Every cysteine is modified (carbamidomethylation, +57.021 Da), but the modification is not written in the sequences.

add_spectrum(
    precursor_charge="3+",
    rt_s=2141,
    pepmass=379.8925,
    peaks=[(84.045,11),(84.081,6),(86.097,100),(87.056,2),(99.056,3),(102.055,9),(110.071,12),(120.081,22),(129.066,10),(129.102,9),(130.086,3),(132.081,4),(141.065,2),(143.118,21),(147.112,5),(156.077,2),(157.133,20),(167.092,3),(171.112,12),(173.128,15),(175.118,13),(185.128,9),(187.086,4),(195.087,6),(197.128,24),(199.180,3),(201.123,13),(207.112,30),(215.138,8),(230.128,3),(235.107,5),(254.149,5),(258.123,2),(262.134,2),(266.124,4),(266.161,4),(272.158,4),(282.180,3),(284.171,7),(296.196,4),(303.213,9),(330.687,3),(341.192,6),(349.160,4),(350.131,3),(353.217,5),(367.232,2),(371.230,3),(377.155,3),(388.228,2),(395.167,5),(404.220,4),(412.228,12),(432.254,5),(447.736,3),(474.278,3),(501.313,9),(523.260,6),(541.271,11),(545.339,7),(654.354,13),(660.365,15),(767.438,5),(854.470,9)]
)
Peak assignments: y1 147.112 | y2 284.171 | y3 341.192 | y4 412.228 | y5 541.271 | y6 654.354 | y7 767.438 | y8 854.470 | b2 171.112 | b4 371.230 | y1-H2O 129.102 | y1-NH3 130.086 | y2-H2O 266.161 | y5-H2O 523.260 | y5-H2O++ 262.134 | b4-H2O 353.217 | a2 143.118 | internal AG 129.066 | internal AL-CO 157.133 | internal GH-CO 167.092 | internal LS-CO 173.128 | internal AL 185.128 | internal GH 195.087 | internal LS 201.123 | internal ALS-H2O 254.149 | internal AGH 266.124 | internal ALS 272.158 | internal EAGH 395.167 | imm E-H2O 84.045 | imm K-NH3 84.081 | imm L/I 86.097 | imm E 102.055 | imm H 110.071
Top candidate: VALSLLEAGHK (near certain)
PTMs: none | Precursor mass error: +0.3 ppm | Share of listed intensity explained: 64% | Cleavages seen: 9 of 10 | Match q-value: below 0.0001 | Organism: Phaeodactylum tricornutum | Stretches of unproven order: V1-A2

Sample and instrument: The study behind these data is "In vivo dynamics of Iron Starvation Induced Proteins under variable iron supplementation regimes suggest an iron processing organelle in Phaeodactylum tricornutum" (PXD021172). Species: Phaeodactylum tricornutum. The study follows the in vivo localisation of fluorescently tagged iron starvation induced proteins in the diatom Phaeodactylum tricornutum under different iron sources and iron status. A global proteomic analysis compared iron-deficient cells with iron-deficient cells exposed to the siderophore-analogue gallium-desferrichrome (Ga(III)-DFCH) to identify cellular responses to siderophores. Recorded for this sample: material: cells. Digestion protease: trypsin. Acquisition instrument: Q Exactive Plus.